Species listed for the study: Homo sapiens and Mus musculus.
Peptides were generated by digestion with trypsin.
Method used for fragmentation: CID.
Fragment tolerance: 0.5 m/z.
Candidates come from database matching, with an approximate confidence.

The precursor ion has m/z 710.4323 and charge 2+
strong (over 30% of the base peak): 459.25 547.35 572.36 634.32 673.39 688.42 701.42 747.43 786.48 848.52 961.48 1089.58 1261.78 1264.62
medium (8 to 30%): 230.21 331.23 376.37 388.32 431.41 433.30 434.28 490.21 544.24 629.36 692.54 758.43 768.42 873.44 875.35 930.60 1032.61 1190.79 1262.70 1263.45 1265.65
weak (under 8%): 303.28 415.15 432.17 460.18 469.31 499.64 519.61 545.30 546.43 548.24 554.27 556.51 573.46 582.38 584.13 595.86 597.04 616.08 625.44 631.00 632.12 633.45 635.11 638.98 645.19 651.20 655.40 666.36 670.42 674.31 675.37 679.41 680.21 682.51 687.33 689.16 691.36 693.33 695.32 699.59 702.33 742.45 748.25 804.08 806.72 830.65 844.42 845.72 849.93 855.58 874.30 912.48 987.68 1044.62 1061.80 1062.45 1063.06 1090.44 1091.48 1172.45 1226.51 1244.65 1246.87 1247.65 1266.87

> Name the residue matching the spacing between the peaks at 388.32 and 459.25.
The interval measures 70.93 and matches alanine (A), residue mass 71.04.

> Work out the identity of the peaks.
y1 +K(+229.16) = 376.37, y2 +G = 433.30, y3 +G = 490.21, y4 +G = 547.35, y5 +S = 634.32, y6 +L = 747.43, y7 +T = 848.52, y8 +L = 961.48, y9 +A = 1032.61, y10 +G = 1089.58, b1 +(+229.16)-T = 331.23, b2 +G = 388.32, b3 +A = 459.25, b4 +L = 572.36, b5 +T = 673.39, b6 +L = 786.48, b7 +S = 873.44, b8 +G = 930.60, b9 +G = 987.68, b10 +G = 1044.62, b4-H2O = 554.27, b5-H2O = 655.40, b6-H2O = 768.42, b7-H2O = 855.58, b8-H2O = 912.48, a1 = 303.28, a6 = 758.43, precursor-H2O²⁺ = 701.42, b3 iso1 = 460.18, y4 iso1 = 548.24, b4 iso1 = 573.46, b5 iso1 = 674.31, y6 iso1 = 748.25, b7 iso1 = 874.30, y10 iso1 = 1090.44

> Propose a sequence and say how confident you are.
(+229.16)-TGALTLSGGGK(+229.16)
Estimated confidence: firm
Close rivals: none

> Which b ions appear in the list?
b1, b2, b3, b4, b5, b6, b7, b8, b9 and b10.